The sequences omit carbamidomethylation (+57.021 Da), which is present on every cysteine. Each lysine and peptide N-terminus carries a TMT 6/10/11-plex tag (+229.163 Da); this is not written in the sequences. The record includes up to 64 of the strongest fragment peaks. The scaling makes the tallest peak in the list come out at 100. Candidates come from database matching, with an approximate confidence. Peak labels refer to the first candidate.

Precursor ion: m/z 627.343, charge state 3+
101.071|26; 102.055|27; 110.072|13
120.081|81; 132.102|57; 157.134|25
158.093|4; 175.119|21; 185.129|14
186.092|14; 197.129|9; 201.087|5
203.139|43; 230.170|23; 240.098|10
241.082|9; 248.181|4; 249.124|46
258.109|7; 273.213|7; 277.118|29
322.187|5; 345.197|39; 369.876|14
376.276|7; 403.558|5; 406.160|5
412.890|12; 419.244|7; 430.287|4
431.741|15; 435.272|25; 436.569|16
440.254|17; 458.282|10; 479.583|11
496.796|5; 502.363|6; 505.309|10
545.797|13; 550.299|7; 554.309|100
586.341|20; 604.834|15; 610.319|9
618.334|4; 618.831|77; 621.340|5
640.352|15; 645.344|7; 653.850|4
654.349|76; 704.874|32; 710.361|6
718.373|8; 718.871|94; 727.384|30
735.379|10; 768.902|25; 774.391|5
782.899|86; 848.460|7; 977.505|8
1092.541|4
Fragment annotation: 132.102 -> y1+; 203.139 -> y2+; 345.197 -> b1+; 458.282 -> b2+; 586.341 -> b3+; 440.254 -> b5++; 496.796 -> b6++; 554.309 -> b7++; 618.831 -> b8++; 654.349 -> b9++; 718.871 -> b10++; 782.899 -> b11++; 185.129 -> y2-H2O+; 431.741 -> b5-NH3++; 545.797 -> b7-NH3++; 610.319 -> b8-NH3++; 645.344 -> b9-H2O++; 710.361 -> b10-NH3++; 774.391 -> b11-NH3++; 430.287 -> a2+; 621.340 -> prec-H2O+++; 201.087 -> internal-EA; 240.098 -> internal-EQ-H2O; 258.109 -> internal-EQ; 101.071 -> Imm-Q; 102.055 -> Imm-E; 110.072 -> Imm-H; 230.170 -> tag ion
Assignment: DLQHRLDEAEQLAL
Confidence: 50%
Close rivals: DLQHRLDEAEQIAL - 50%
The I/L forms fit the peaks equally well.
Measured neutral mass: 1879.007 Da

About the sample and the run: The sample material stems from Mus musculus. The sample: strain: C57BL/6 background; material: tibialis anterior muscle; health: mixed: healthy and Duchenne muscular dystrophy models; time: 16 weeks of age; multiplexed genotypes: wild type, mdx, mdx52 (3 mice each); fraction: IEF fraction 29. Cleaved with trypsin. Recorded with HCD fragmentation (instrument: Q Exactive).